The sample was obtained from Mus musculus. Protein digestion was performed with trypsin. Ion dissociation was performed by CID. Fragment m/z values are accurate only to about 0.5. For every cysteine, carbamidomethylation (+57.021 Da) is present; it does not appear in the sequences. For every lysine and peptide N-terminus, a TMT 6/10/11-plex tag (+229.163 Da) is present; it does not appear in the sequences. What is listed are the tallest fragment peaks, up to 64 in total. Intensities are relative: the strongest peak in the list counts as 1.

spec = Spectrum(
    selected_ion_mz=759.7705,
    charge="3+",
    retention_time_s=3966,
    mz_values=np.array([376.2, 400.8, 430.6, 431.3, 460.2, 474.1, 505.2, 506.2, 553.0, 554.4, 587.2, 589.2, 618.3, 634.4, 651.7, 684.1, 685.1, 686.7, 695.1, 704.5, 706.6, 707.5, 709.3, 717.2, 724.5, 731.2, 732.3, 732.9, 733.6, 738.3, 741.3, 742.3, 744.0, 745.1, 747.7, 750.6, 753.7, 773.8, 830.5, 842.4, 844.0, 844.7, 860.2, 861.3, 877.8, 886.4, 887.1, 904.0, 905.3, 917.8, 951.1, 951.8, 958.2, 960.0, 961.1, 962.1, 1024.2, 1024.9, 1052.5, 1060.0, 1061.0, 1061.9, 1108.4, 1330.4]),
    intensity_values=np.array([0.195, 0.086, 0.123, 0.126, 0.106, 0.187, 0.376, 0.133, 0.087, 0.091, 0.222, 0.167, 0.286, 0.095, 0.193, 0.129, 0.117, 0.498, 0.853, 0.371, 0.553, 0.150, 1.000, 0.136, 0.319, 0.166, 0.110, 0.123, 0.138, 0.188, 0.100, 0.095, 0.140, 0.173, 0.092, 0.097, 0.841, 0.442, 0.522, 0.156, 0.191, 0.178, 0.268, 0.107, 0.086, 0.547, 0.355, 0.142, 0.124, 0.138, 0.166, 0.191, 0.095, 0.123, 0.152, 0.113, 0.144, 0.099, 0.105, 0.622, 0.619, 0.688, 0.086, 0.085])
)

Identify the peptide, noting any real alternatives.
NVKFPEEDEILEK
Chance of being right: 99%

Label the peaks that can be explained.
- y1, 376.2
- b3 2+, 400.8
- y5 2+, 430.6
- y2, 505.2
- y2 13C, 506.2
- y7 2+, 553.0
- b6 2+, 587.2
- y3, 618.3
- b7 2+, 651.7
- b8 2+, 709.3
- y4, 731.2
- p-H2O 3+, 753.7
- b9 2+, 773.8
- b10 2+, 830.5
- y5-H2O, 842.4
- y5, 860.2
- y5 13C, 861.3
- b11 2+, 887.1
- y11 2+, 917.8
- b12 2+, 951.8
- y9, 1330.4

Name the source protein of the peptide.
Eukaryotic translation initiation factor 2 subunit 2 (Eif2s2, Q99L45), residues 130 to 142.

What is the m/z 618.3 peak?
At m/z 618.3: y3, corresponding to the last 3 residues (LEK), charge 1+.